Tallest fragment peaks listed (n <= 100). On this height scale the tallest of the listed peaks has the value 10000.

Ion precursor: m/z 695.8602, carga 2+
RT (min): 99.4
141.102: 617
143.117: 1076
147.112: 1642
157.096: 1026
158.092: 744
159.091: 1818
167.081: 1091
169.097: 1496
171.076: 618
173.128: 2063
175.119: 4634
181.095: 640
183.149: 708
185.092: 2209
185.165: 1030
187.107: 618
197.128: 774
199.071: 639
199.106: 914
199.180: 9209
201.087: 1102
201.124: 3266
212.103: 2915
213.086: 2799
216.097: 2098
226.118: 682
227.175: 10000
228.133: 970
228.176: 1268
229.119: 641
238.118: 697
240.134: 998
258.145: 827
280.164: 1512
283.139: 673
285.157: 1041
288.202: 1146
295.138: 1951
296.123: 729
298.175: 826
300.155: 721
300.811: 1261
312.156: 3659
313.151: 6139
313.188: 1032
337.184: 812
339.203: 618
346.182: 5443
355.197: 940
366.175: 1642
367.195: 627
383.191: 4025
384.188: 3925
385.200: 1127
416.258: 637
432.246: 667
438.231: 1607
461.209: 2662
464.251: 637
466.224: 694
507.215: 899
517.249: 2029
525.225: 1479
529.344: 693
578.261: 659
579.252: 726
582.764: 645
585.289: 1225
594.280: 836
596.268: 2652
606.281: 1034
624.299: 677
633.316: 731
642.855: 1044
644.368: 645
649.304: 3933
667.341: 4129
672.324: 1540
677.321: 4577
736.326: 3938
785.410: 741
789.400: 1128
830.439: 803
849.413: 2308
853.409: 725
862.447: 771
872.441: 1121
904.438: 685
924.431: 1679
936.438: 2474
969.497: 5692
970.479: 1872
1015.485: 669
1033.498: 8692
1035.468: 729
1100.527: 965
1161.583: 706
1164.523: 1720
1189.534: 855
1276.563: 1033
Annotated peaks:
ion	m/z
y1	175.119
y5	649.304
y6	736.326
y7	849.413
y8	936.438
y9	1033.498
y9(2+)	517.249
y10	1164.523
y10(2+)	582.764
b2	227.175
y1-17	158.092
y7-64	785.410
y8-64	872.441
y9-64	969.497
y9-18	1015.485
a2	199.180
int(PSL-18)	280.164
int(PSL)	298.175
First choice: ILMPSLSPTM[Oxidation]ER (prob. 99%)
Calculated mass: 1389.6996 Da; Cleavages seen: 7 of 11; Order taken from the database: P8-E11

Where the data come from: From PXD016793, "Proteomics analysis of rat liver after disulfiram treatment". The sample is from Rattus norvegicus. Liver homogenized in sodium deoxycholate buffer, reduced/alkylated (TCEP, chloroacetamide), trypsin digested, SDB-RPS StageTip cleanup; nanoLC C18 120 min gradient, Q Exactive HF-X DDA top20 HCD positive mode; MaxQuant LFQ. Experimental condition: strain: Sprague-Dawley; material: liver; treatment: none (standard diet alone); dose: 0 mg/kg body weight; medium: standard diet; time: 12 weeks. The protease here was trypsin. Peptides were fragmented with HCD.